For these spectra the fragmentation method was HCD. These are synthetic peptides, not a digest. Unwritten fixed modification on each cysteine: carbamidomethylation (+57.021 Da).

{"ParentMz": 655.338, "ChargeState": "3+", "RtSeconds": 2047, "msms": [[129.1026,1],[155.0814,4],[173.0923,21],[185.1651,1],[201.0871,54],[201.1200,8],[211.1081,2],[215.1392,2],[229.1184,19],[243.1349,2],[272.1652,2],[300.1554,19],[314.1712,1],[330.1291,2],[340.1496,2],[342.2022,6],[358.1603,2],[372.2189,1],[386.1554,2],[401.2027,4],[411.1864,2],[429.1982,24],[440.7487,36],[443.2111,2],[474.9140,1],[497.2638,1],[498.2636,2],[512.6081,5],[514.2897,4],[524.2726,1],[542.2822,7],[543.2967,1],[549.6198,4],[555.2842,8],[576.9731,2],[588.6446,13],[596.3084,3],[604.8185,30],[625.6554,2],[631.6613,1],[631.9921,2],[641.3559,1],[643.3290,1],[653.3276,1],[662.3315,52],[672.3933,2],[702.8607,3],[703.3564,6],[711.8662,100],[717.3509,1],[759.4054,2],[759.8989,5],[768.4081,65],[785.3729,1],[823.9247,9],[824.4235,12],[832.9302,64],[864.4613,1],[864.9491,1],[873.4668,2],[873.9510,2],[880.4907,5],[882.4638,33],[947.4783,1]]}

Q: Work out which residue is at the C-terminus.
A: The residue is arginine (R).

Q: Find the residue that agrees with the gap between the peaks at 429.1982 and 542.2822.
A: Taking the difference yields 113.0840, in agreement with leucine or isoleucine (L/I), residue mass 113.0841.

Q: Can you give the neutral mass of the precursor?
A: 1962.992 Da, i.e. (m/z − 1.00728) × 3.

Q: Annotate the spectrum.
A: 173.09 is a2 | 201.09 is b2 | 211.11 is int(EV-H2O) | 215.14 is int(EI-CO) | 229.12 is int(EV) | 243.13 is int(EI) | 300.16 is b3 | 314.17 is int(VDV) | 340.15 is int(EVE-H2O) | 342.20 is int(VEI) | 358.16 is int(EVE) | 372.22 is y6++ | 401.20 is a4 | 411.19 is b4-H2O | 429.20 is b4 | 440.75 is y7++ | 498.26 is y8++ | 514.29 is a5 | 524.27 is b5-H2O | 542.28 is b5 | 555.28 is y9++ | 588.64 is y15+++ | 596.31 is y10-NH3++ | 604.82 is y10++ | 631.66 is y16+++ | 631.99 is y16+++ M+1 | 641.36 is b6 | 653.33 is y11-H2O++ | 662.33 is y11++ | 672.39 is y5 | 702.86 is y12-H2O++ | 703.36 is y12-NH3++ | 711.87 is y12++ | 759.41 is y13-H2O++ | 759.90 is y13-NH3++ | 768.41 is y13++ | 823.92 is y14-H2O++ | 824.42 is y14-NH3++ | 832.93 is y14++ | 873.47 is y15-H2O++ | 873.95 is y15-NH3++ | 880.49 is y7 | 882.46 is y15++

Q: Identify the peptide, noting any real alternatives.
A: AEVEIVDVNDHAPRFPR
Match probability: 99%